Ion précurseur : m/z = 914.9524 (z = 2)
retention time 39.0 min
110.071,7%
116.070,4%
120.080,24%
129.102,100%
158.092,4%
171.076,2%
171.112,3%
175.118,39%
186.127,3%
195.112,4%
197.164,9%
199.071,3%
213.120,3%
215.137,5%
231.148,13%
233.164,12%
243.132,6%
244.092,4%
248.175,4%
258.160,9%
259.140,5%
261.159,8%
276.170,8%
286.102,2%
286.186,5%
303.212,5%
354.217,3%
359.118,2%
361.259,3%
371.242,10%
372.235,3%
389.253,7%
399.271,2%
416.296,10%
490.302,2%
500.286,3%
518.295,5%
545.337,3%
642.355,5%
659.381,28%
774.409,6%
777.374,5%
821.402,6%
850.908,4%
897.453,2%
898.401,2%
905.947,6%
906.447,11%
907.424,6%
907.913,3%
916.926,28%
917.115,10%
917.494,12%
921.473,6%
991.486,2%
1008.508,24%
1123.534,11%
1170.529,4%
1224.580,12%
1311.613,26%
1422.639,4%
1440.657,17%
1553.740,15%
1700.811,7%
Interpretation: KFLESTDSFN(+0.98)NELKR
Chance of being right: 99%
Chemical formula: C80H125N21O28
Calculated monoisotopic mass: 1827.9003 Da
Precursor error: -5.5 ppm
Share of listed intensity explained: 63%
Taxon: Homo sapiens
Order not fixed by the main ion series: none
Interpreted peaks: 120.080: Imm-F; 158.092: y1-NH3; 175.118: y1; 215.137: LE-CO internal; 233.164: FL-CO internal; 243.132: LE internal; 244.092: NE internal; 248.175: a2; 258.160: b2-H2O; 259.140: b2-NH3; 261.159: FL internal; 276.170: b2; 286.186: y2-NH3; 303.212: y2; 359.118: N(+0.98)NE internal; 361.259: a3; 371.242: b3-H2O; 389.253: b3; 399.271: y3-NH3; 416.296: y3; 490.302: a4; 500.286: b4-H2O; 518.295: b4; 545.337: y4; 642.355: y5-NH3; 659.381: y5; 774.409: y6; 777.374: y13²⁺; 821.402: b7; 850.908: y14²⁺; 905.947: precursor-H2O²⁺; 906.447: precursor-NH3²⁺; 921.473: y7; 991.486: y8-NH3; 1008.508: y8; 1123.534: y9; 1170.529: b10; 1224.580: y10; 1311.613: y11; 1422.639: y12-H2O; 1440.657: y12; 1553.740: y13; 1700.811: y14

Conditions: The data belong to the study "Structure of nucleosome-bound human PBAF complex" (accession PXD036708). In terms of species, the sample is from Homo sapiens. Sample details: strain: Expi293F; material: purified recombinant PBAF complex bound to acetylated nucleosome; treatment: DSS cross-linking with ADP-BeF3. The proteins had been digested by trypsin. Fragmentation by HCD; spectra measured on Q Exactive.